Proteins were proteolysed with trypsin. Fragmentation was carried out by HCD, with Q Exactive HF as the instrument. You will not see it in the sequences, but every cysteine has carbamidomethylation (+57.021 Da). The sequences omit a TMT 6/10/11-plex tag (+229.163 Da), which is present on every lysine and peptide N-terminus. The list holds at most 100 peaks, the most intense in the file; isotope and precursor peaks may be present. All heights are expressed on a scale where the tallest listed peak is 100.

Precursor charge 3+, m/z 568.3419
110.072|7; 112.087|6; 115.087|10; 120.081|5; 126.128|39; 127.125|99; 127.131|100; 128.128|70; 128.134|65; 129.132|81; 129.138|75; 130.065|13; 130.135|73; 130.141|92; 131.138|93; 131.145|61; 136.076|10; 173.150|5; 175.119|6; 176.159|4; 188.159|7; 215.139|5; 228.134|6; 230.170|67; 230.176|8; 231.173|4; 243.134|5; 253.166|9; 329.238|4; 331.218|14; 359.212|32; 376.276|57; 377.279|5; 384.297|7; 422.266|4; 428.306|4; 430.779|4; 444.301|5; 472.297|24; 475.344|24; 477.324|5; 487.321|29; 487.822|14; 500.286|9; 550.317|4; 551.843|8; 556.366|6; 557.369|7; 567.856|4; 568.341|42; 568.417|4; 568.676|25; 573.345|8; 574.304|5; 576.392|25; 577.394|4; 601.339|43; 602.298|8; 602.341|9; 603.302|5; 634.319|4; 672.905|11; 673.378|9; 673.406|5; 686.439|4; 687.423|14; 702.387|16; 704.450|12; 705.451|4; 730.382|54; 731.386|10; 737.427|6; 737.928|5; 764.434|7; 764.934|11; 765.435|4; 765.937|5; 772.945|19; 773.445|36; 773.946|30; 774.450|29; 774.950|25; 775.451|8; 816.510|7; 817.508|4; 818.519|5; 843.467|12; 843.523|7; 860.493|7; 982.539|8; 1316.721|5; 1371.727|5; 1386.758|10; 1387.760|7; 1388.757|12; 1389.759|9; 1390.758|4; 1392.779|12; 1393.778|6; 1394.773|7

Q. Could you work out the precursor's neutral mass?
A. 1702.004 Da, where the mass equals 3 times (m/z − 1.00728).

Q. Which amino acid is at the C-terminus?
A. K (lysine).

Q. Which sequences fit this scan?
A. ELEELRQTVK
Estimated confidence: 0.99

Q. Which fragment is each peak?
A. 127.131 reporter, 127.125 reporter, 131.138 reporter, 130.141 reporter, 129.132 reporter, 129.138 reporter, 130.135 reporter, 128.128 reporter, 230.170 intact tag, 128.134 reporter, 131.145 reporter, 376.276 y1, 730.382 b4, 601.339 b3, 568.341 p^3, 126.128 reporter, 359.212 b1, 487.321 y6^2, 576.392 y3, 568.676 p^3 13C, 475.344 y2, 472.297 b2, 702.387 a4, 487.822 y6^2 13C, 687.423 y4-17, 331.218 a1, 704.450 y4, 843.467 b5, 672.905 y9^2, 731.386 b4 13C, 602.341 b3 13C, 500.286 b6^2, 982.539 b6-17, 573.345 a3, 551.843 y7^2, 843.523 y5-17, 112.087 imm. R-17, 215.139 int LE-28, 243.134 int LE, 377.279 y1 13C, 444.301 a2, 673.406 y9^2 13C, 577.394 y3 13C, 705.451 y4 13C, 422.266 y5-17^2, 231.173 intact tag 13C, 686.439 y4-18, 430.779 y5^2

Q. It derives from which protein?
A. Nuclear mitotic apparatus protein 1 (NUMA1, Q14980), residues 1079 to 1088.

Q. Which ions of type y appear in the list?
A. y1, y2, y3, y4, y5, y6, y7 and y9.

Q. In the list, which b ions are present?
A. b1, b2, b3, b4, b5 and b6.

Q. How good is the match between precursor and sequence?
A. The m/z should be 568.3416 in theory, so the error is +0.5 ppm.